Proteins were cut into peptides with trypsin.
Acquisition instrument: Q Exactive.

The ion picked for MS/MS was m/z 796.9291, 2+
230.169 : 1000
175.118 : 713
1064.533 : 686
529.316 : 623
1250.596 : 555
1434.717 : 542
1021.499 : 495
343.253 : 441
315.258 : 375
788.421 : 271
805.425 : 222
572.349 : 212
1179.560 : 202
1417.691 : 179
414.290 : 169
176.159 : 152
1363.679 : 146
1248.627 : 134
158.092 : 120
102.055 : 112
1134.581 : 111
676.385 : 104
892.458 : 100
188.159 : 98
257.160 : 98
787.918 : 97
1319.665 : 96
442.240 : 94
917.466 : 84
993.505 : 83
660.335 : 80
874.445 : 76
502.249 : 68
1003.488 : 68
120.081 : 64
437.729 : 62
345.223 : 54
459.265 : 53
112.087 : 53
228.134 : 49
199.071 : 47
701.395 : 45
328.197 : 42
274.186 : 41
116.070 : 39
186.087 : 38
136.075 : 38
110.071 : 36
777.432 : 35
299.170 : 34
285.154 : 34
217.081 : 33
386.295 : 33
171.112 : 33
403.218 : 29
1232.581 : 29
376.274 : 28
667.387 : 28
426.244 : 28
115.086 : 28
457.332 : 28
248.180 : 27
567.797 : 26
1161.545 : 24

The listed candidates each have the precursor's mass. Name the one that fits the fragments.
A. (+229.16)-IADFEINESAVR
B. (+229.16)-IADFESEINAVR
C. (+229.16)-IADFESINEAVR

(B)
Per candidate, the matched b and y ions number 15 for A, 21 for B and 17 for C.

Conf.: confident
Fragment assignments:
ion	m/z
y1	175.118
y2	274.186
y3	345.223
y4	459.265
y5	572.349
y6	701.395
y7	788.421
y8	917.466
y9	1064.533
y10	1179.560
y11	1250.596
b1	343.253
b2	414.290
b3	529.316
b4	676.385
b5	805.425
b6	892.458
b7	1021.499
b8	1134.581
b9	1248.627
b10	1319.665
y1-NH3	158.092
y2-NH3	257.160
y3-NH3	328.197
y4-NH3	442.240
y10-H2O	1161.545
y11-H2O	1232.581
b6-H2O	874.445
b7-H2O	1003.488
a1	315.258
a2	386.295
a5	777.432
a7	993.505
parent-H2O++	787.918
internal AV	171.112
internal NA	186.087
internal ES-H2O	199.071
internal ES	217.081
internal IN	228.134
internal NAV	285.154
internal INA	299.170
immonium E	102.055
immonium R-NH3	112.087
immonium F	120.081
tag ion	230.169